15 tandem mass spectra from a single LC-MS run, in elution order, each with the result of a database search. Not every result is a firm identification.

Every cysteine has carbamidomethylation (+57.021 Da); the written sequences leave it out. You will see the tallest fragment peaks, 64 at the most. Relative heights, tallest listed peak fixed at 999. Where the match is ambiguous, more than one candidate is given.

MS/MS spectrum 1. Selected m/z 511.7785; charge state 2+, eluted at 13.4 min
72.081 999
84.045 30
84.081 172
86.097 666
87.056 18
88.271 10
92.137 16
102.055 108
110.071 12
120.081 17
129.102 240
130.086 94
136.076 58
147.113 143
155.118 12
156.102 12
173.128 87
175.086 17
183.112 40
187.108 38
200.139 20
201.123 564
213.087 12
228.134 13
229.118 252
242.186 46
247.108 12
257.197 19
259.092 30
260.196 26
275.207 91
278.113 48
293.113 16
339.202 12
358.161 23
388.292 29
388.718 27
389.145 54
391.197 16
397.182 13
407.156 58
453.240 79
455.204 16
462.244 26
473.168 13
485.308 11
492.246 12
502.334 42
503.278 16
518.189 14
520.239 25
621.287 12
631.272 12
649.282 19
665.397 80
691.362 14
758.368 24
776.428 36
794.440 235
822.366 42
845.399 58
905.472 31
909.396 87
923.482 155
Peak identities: 72.081: imm(V) | 84.045: imm(E-H2O) | 84.081: imm(K-NH3) | 86.097: imm(L/I) | 87.056: imm(N) | 102.055: imm(E) | 129.102: y1-H2O | 130.086: y1-NH3 | 136.076: imm(Y) | 147.113: y1 | 200.139: int(NL-CO) | 201.123: a2 | 228.134: int(NL) | 229.118: b2 | 242.186: int(LK) | 257.197: y2-H2O | 259.092: int(EE) | 275.207: y2 | 278.113: int(YN) | 293.113: int(EY) | 358.161: b3 | 388.292: y3 | 388.718: y6-H2O^2 | 389.145: int(EYN-H2O) | 391.197: int(YNL) | 407.156: int(EYN) | 453.240: y7-H2O^2 | 462.244: y7^2 | 485.308: y4-NH3 | 502.334: y4 | 520.239: int(EYNL) | 665.397: y5 | 776.428: y6-H2O | 794.440: y6 | 905.472: y7-H2O | 923.482: y7
Possible sequences:
1) VEEYNLKK - very high
Modifications: none
Elemental formula: C46H75N11O15
Calculated monoisotopic mass: 1021.5444 Da
Protein match: Isocitrate dehydrogenase [NADP] (Cthe_0285, A3DC45)
Stretches of unproven order: none

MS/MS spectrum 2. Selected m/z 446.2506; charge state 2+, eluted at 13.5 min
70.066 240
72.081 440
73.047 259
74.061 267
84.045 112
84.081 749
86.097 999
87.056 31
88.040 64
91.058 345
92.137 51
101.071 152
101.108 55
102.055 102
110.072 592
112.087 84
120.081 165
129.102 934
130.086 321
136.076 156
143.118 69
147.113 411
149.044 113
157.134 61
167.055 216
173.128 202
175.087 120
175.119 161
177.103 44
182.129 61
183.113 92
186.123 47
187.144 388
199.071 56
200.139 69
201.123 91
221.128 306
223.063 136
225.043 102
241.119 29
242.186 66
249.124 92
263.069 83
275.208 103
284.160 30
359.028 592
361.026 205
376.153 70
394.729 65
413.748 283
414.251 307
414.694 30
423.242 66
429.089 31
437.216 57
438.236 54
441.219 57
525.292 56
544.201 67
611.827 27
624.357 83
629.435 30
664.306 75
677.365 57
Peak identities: 84.045: imm(Q-NH3) | 84.081: imm(K-NH3) | 86.097: imm(L/I) | 88.040: imm(D) | 101.071: imm(Q) | 101.108: imm(K) | 129.102: y1-H2O | 130.086: y1-NH3 | 147.113: y1 | 199.071: b2-CH4SO | 263.069: b2 | 275.208: y2 | 376.153: b3 | 414.251: p-CH4SO^2 | 629.435: y5
Possible sequences:
1) M[Oxidation]DIQLKK - very low

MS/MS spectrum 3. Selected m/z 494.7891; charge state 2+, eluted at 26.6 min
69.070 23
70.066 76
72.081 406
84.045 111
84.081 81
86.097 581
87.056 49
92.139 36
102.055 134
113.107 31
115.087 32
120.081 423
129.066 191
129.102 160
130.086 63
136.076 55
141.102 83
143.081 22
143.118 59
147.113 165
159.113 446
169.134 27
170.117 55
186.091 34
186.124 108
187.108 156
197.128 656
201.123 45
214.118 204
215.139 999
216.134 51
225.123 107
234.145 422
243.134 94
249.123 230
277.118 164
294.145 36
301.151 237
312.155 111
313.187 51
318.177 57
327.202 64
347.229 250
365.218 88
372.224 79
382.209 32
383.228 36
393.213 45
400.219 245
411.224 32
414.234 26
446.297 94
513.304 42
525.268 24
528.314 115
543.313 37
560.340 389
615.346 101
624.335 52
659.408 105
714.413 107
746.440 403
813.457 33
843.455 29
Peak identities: 72.081: imm(V) | 84.045: imm(E-H2O) | 84.081: imm(K-NH3) | 86.097: imm(L/I) | 87.056: imm(N) | 102.055: a1 | 129.102: y1-H2O | 130.086: y1-NH3 | 147.113: y1 | 159.113: int(SV-CO) | 186.124: int(VN-CO) | 187.108: int(SV) | 201.123: int(IS) | 214.118: int(VN) | 215.139: a2 | 216.134: y2-H2O | 225.123: b2-H2O | 234.145: y2 | 243.134: b2 | 301.151: int(SVN) | 312.155: b3-H2O | 313.187: int(VNV) | 327.202: int(NVI) | 347.229: y3 | 400.219: int(SVNV) | 411.224: b4-H2O | 414.234: int(ISVN) | 446.297: y4 | 525.268: b5-H2O | 543.313: y5-NH3 | 560.340: y5 | 624.335: b6-H2O | 659.408: y6 | 746.440: y7
Possible sequences:
1) EISVNVISK - very high
Modifications: none
Elemental formula: C43H77N11O15
Calculated monoisotopic mass: 987.5601 Da
Protein match: Glucose-6-phosphate isomerase (pgi, A3DBX9)
Stretches of unproven order: E1-I2
Probable co-eluting peptide: FEVSPLGNK/2 at m/z 495.77, with 277.118: b2 | 318.177: y3 | 528.314: y5 | 615.346: y6 | 714.413: y7 | 843.455: y8

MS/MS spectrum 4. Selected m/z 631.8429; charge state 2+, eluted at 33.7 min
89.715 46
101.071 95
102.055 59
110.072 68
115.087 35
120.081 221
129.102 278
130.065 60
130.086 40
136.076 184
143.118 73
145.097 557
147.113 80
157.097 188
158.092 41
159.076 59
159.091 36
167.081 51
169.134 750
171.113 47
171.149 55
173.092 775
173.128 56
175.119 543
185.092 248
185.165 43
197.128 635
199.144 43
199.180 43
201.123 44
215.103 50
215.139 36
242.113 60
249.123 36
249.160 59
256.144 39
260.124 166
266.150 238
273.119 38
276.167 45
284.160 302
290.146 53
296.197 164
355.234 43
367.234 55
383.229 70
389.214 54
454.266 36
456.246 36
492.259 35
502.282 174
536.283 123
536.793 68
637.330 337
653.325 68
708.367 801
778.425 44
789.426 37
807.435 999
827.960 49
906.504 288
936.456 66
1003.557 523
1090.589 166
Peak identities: none made
Possible sequences: unassigned

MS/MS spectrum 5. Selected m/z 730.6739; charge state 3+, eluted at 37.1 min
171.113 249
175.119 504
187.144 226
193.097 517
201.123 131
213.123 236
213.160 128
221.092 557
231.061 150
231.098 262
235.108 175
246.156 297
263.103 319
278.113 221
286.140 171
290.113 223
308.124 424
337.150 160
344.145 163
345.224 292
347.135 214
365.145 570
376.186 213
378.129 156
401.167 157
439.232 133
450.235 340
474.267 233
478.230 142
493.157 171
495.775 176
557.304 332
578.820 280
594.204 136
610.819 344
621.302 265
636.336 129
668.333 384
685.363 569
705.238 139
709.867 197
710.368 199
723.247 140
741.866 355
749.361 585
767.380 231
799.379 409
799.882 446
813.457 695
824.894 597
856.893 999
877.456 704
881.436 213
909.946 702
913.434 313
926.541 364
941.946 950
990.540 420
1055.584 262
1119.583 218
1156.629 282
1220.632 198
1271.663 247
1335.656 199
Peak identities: none made
Possible sequences: no reliable match

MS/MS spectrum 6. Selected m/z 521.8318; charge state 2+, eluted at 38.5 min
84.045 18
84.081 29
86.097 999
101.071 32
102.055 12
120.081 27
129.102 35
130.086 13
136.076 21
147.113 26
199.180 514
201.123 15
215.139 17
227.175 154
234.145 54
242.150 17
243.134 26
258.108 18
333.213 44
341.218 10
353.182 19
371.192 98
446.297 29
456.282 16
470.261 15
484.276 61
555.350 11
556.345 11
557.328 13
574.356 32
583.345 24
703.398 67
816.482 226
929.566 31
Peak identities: 86.097: imm(L/I) | 102.055: imm(E) | 129.102: y1-H2O | 130.086: y1-NH3 | 147.113: y1 | 199.180: a2 | 201.123: y4-NH3^2 | 227.175: b2 | 234.145: y2 | 456.282: y8-H2O^2 | 556.345: y5-H2O | 557.328: y5-NH3 | 574.356: y5 | 703.398: y6 | 816.482: y7 | 929.566: y8
Possible sequences:
1) LLLERALSK - moderate

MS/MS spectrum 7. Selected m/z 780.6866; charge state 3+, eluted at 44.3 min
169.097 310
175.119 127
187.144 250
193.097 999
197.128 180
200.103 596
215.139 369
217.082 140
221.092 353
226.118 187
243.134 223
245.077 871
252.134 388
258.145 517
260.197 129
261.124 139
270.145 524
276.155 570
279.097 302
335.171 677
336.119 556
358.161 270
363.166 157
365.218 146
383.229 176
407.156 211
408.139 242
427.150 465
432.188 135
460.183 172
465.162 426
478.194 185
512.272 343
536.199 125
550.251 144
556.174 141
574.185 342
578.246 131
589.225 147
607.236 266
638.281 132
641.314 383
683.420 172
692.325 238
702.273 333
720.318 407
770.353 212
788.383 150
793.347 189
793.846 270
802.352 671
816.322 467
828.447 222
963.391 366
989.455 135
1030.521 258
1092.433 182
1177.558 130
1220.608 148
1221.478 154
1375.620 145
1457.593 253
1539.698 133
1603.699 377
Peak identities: none made
Possible sequences: no peptide assigned

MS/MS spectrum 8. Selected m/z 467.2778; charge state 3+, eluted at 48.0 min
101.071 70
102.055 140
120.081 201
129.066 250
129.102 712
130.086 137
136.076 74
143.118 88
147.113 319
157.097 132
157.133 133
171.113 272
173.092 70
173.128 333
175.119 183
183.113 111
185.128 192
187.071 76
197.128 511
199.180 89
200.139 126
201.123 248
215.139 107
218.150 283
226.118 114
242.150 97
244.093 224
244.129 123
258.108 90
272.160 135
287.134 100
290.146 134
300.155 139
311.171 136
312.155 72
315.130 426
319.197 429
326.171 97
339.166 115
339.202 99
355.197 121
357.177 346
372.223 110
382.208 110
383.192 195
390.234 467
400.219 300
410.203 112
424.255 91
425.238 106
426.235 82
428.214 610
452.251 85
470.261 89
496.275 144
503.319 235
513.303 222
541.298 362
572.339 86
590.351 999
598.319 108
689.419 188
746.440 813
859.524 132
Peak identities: none made
Possible sequences: no confident match

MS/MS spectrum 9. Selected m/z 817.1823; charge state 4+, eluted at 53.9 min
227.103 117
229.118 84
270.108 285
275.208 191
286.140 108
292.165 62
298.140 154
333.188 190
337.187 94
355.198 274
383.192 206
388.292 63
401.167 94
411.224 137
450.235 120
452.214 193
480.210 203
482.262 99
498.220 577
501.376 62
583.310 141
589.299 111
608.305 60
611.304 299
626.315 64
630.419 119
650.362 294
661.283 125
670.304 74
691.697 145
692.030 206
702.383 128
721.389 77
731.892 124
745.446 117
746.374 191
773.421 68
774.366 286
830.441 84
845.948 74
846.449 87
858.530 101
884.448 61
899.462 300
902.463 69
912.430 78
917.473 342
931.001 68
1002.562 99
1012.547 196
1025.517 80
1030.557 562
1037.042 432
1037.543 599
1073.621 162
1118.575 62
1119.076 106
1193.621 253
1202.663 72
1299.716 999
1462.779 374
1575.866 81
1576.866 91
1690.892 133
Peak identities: none made
Possible sequences: unknown

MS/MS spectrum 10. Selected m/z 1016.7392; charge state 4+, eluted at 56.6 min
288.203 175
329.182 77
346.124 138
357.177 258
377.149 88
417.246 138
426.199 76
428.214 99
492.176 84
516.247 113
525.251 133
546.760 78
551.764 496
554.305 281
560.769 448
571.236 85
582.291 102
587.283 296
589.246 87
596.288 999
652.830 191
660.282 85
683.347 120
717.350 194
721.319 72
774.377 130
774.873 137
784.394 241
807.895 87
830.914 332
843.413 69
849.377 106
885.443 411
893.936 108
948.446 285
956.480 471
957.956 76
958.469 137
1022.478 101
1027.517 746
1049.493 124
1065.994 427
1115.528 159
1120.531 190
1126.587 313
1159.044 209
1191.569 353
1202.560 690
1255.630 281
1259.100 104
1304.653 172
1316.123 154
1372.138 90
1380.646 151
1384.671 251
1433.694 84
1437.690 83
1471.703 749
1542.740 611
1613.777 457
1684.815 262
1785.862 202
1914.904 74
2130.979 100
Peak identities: none made
Possible sequences: unknown

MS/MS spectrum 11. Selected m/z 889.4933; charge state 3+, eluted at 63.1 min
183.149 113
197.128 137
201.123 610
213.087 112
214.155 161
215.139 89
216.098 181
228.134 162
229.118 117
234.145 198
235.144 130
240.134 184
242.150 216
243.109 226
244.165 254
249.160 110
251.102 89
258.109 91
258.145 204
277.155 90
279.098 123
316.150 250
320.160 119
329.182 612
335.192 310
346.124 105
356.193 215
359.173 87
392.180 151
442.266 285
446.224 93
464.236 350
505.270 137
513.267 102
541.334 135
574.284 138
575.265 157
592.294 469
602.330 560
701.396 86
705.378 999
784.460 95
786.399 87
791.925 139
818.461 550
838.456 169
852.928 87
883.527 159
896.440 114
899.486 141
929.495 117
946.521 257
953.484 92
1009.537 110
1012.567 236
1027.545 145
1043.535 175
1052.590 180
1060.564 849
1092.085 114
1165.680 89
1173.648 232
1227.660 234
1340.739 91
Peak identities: none made
Possible sequences: unknown
Seems to contain ions of: AVSLDYLLSTCDYITIHVPFNPK/3 at m/z 889.46, with 244.165: y2 | 258.145: b3 | 602.330: y5 | 701.396: y6 | 838.456: y7 | 1052.590: y9 | 1165.680: y10

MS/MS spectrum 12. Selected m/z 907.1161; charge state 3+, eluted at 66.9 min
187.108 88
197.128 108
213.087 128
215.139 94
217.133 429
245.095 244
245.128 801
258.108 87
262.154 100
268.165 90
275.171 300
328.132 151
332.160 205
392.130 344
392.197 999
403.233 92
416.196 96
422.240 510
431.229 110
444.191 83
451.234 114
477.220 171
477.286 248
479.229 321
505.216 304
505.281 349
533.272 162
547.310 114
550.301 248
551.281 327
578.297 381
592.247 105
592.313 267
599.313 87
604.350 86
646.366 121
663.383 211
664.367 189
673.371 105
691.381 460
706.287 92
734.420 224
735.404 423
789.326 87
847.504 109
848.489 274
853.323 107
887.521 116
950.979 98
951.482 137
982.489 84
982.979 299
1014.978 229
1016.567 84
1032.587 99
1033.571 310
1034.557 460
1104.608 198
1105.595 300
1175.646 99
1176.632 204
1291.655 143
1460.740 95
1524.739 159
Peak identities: 187.108: b2 | 275.171: y3 | 403.233: a4 | 422.240: y4 | 431.229: b4 | 533.272: y5-NH3 | 550.301: y5 | 578.297: b5 | 663.383: a6 | 673.371: b6-H2O | 691.381: b6 | 982.979: y19-CH4SO^2 | 1014.978: y19^2 | 1524.739: y15
Possible sequences:
1) VSPFFIPM[Oxidation]M[Oxidation]ISNMAAGQIAMQFGAK - very low
2) VSPFFIPMM[Oxidation]ISNM[Oxidation]AAGQIAMQFGAK - very low
3) VSPFFIPMMISNM[Oxidation]AAGQIAM[Oxidation]QFGAK - very low
4) VSPFFIPM[Oxidation]MISNM[Oxidation]AAGQIAMQFGAK - very low
These differ only in where the modification sits.

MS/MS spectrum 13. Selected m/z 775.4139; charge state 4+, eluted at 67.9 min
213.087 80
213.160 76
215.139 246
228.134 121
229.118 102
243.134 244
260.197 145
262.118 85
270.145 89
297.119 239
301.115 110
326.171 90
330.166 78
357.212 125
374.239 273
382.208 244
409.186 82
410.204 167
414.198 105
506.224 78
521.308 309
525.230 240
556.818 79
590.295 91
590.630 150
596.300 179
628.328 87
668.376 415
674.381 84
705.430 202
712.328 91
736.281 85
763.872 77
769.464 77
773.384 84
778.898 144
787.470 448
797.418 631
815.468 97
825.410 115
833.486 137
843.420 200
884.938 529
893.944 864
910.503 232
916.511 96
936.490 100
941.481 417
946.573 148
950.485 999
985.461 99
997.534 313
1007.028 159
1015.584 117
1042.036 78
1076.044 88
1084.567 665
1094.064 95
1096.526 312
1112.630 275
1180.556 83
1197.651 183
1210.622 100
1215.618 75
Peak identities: none made
Possible sequences: no confident match

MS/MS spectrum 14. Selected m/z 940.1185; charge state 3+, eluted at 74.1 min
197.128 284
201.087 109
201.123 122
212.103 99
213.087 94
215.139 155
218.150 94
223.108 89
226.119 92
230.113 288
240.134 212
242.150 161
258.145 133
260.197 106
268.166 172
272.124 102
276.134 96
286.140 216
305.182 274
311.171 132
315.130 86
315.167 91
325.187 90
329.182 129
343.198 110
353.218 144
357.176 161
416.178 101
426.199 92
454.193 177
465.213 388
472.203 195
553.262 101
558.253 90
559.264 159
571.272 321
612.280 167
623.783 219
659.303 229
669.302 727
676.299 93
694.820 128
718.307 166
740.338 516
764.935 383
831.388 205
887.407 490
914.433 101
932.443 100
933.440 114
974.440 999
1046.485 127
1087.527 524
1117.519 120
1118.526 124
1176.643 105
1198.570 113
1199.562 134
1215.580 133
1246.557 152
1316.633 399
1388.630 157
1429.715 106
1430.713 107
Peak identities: none made
Possible sequences: none found

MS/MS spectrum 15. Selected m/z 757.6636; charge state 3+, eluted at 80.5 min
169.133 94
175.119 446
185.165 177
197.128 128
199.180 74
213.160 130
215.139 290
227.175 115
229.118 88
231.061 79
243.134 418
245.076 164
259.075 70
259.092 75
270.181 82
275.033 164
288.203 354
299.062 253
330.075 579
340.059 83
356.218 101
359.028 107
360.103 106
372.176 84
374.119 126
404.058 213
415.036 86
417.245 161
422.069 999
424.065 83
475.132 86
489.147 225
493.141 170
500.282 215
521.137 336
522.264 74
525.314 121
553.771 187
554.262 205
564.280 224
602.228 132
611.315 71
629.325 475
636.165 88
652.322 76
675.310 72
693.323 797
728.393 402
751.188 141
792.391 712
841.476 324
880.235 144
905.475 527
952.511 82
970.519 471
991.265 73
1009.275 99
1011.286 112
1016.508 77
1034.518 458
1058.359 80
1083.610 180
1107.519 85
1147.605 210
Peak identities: none made
Possible sequences: no peptide assigned

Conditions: Sample conditions: organism: SEM1b microbial consortium (Ruminiclostridium thermocellum, Coprothermobacter proteolyticus, Methanothermobacter thermautotrophicus and others); material: cells from culture; medium: spruce cellulose medium; time: 23 h. The peptides result from digestion with trypsin. The mass spectrometer used was Q Exactive, with HCD as the fragmentation method.